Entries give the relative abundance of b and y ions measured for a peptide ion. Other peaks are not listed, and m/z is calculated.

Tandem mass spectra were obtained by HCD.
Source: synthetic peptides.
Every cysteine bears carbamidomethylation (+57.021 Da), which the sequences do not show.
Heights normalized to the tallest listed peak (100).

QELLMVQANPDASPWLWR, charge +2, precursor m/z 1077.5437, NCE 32
175.119 (int. 19) "y1"
258.108 (int. 32) "b2"
361.198 (int. 5) "y2"
371.193 (int. 50) "b3"
484.277 (int. 22) "b4"
615.317 (int. 11) "b5"
757.414 (int. 29) "y5"
844.446 (int. 7) "y6"
915.484 (int. 50) "y7"
1030.510 (int. 4) "y8"
1127.563 (int. 100) "y9"
1241.606 (int. 38) "y10"
1312.643 (int. 45) "y11"
1440.702 (int. 52) "y12"
1539.770 (int. 46) "y13"
1670.811 (int. 31) "y14"
1783.895 (int. 7) "y15"

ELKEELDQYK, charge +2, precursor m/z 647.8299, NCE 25
147.113 (int. 15) "y1"
243.134 (int. 8) "b2"
310.176 (int. 19) "y2"
371.229 (int. 5) "b3"
438.235 (int. 22) "y3"
500.271 (int. 12) "b4"
526.767 (int. 100) "y8++"
553.262 (int. 17) "y4"
583.309 (int. 53) "y9++"
629.314 (int. 6) "b5"
666.346 (int. 23) "y5"
742.398 (int. 3) "b6"
795.388 (int. 38) "y6"
857.425 (int. 12) "b7"
924.431 (int. 72) "y7"
985.484 (int. 6) "b8"
1052.526 (int. 30) "y8"
1148.547 (int. 7) "b9"

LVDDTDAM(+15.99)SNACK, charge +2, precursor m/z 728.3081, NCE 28
147.113 (int. 6) "y1"
213.160 (int. 58) "b2"
307.143 (int. 14) "y2"
328.187 (int. 16) "b3"
378.181 (int. 9) "y3"
399.168 (int. 1) "y7++"
443.214 (int. 9) "b4"
456.681 (int. 1) "y8++"
492.223 (int. 7) "y4"
507.205 (int. 4) "y9++"
544.261 (int. 6) "b5"
564.718 (int. 1) "y10++"
579.255 (int. 21) "y5"
622.232 (int. 6) "y11++"
659.288 (int. 5) "b6"
671.766 (int. 7) "y12++"
726.291 (int. 18) "y6"
730.325 (int. 3) "b7"
797.328 (int. 23) "y7"
877.361 (int. 3) "b8"
912.355 (int. 29) "y8"
964.393 (int. 1) "b9"
1013.403 (int. 21) "y9"
1078.436 (int. 1) "b10"
1128.430 (int. 21) "y10"
1149.473 (int. 2) "b11"
1243.457 (int. 100) "y11"
1309.504 (int. 1) "b12"
1342.525 (int. 5) "y12"

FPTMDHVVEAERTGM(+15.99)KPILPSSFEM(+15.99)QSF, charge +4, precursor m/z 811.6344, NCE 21
166.086 (int. 52) "y1"
245.128 (int. 6) "b2"
253.118 (int. 100) "y2"
381.177 (int. 23) "y3"
528.212 (int. 12) "y4"
592.244 (int. 6) "b5"
686.005 (int. 5) "b18+++"
706.835 (int. 9) "b12++"
723.699 (int. 30) "b19+++"
757.359 (int. 7) "b13++"
763.882 (int. 18) "y13++"
806.056 (int. 53) "y21+++"
863.094 (int. 12) "b23+++"
906.109 (int. 42) "b24+++"
927.439 (int. 7) "b8"
955.120 (int. 21) "b25+++"
994.484 (int. 6) "y17++"
997.807 (int. 34) "b26+++"
1026.817 (int. 7) "b27+++"
1028.503 (int. 13) "b18++"
1085.045 (int. 6) "b19++"
1133.572 (int. 7) "b20++"

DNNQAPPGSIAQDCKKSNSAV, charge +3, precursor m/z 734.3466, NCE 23
230.077 (int. 3) "b2"
344.120 (int. 3) "b3"
472.179 (int. 6) "b4"
543.216 (int. 13) "b5"
781.386 (int. 4) "y15++"
829.912 (int. 100) "y16++"
865.431 (int. 34) "y17++"
929.460 (int. 5) "y18++"
986.481 (int. 3) "y19++"
1042.477 (int. 3) "b20++"

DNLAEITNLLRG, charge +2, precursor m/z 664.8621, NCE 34
230.077 (int. 100) "b2"
232.140 (int. 9) "y2"
343.161 (int. 22) "b3"
345.224 (int. 7) "y3"
414.198 (int. 9) "b4"
458.309 (int. 5) "y4"
543.241 (int. 7) "b5"
572.352 (int. 11) "y5"
673.399 (int. 48) "y6"
786.483 (int. 41) "y7"
915.526 (int. 64) "y8"
986.563 (int. 63) "y9"
1099.647 (int. 12) "y10"

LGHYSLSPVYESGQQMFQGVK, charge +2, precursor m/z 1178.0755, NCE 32
147.113 (int. 8) "y1"
303.203 (int. 19) "y3"
308.172 (int. 100) "b3"
431.261 (int. 13) "y4"
471.235 (int. 38) "b4"
558.267 (int. 40) "b5"
578.330 (int. 24) "y5"
671.351 (int. 27) "b6"
709.370 (int. 17) "y6"
758.383 (int. 54) "b7"
837.429 (int. 13) "y7"
889.414 (int. 14) "b16++"
954.504 (int. 12) "b9"
965.487 (int. 7) "y8"
1022.509 (int. 16) "y9"
1055.489 (int. 4) "b19++"
1093.023 (int. 15) "y19++"
1109.541 (int. 27) "y10"
1117.568 (int. 13) "b10"
1238.583 (int. 19) "y11"
1246.610 (int. 11) "b11"
1401.647 (int. 28) "y12"
1500.715 (int. 7) "y13"
1597.768 (int. 87) "y14"
1684.800 (int. 48) "y15"
1797.884 (int. 12) "y16"
1884.916 (int. 18) "y17"

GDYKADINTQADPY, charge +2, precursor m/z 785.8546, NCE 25
173.056 (int. 1) "b2"
182.081 (int. 1) "y1"
279.134 (int. 100) "y2"
336.119 (int. 1) "b3"
394.161 (int. 13) "y3"
439.206 (int. 1) "b8++"
464.214 (int. 1) "b4"
465.198 (int. 1) "y4"
489.730 (int. 1) "b9++"
535.251 (int. 2) "b5"
553.759 (int. 1) "b10++"
589.278 (int. 1) "b11++"
593.257 (int. 2) "y5"
646.791 (int. 1) "b12++"
650.278 (int. 4) "b6"
694.304 (int. 1) "y6"
695.318 (int. 1) "b13++"
699.830 (int. 1) "y12++"
763.362 (int. 8) "b7"
808.347 (int. 2) "y7"
877.405 (int. 3) "b8"
921.431 (int. 1) "y8"
978.453 (int. 2) "b9"
1036.458 (int. 1) "y9"
1106.511 (int. 3) "b10"
1107.495 (int. 1) "y10"
1177.548 (int. 6) "b11"
1235.590 (int. 1) "y11"
1292.575 (int. 34) "b12"

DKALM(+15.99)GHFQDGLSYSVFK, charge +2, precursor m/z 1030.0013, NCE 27
294.181 (int. 71) "y2"
575.286 (int. 18) "b5"
708.832 (int. 21) "b13++"
730.377 (int. 23) "y6"
769.366 (int. 20) "b7"
883.414 (int. 22) "b16++"
900.483 (int. 68) "y8"
908.440 (int. 70) "y16++"
956.949 (int. 100) "b17++"
972.488 (int. 83) "y17++"
1159.520 (int. 36) "b10"